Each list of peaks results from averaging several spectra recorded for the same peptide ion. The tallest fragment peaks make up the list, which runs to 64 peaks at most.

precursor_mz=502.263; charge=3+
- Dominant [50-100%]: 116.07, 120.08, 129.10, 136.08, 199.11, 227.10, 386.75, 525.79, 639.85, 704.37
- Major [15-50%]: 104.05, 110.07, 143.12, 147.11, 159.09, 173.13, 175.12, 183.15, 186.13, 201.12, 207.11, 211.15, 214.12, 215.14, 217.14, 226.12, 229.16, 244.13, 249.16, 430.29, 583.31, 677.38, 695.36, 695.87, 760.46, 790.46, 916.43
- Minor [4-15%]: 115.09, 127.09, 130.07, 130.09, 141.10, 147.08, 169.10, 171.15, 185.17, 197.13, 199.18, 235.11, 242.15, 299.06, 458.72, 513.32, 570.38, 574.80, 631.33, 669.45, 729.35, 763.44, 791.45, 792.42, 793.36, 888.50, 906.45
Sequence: PEIDYDKVDRVR 0.99
Formula: C65H105N19O22 | Cleavages seen: 7 of 11 | Species: Escherichia coli
Fragment assignments:
639.85  y10++
704.37  y11++
386.75  y6++
136.08  immonium Y
227.10  b2+
199.11  a2+
525.79  y8++
175.12  y1+
583.31  y9++
695.87  y11-H2O++ isotope
695.36  y11-H2O++
430.29  y3+
631.33  y10-NH3++
574.80  y9-NH3++

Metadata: Sample source (organism): Escherichia coli. Acquired with HCD fragmentation.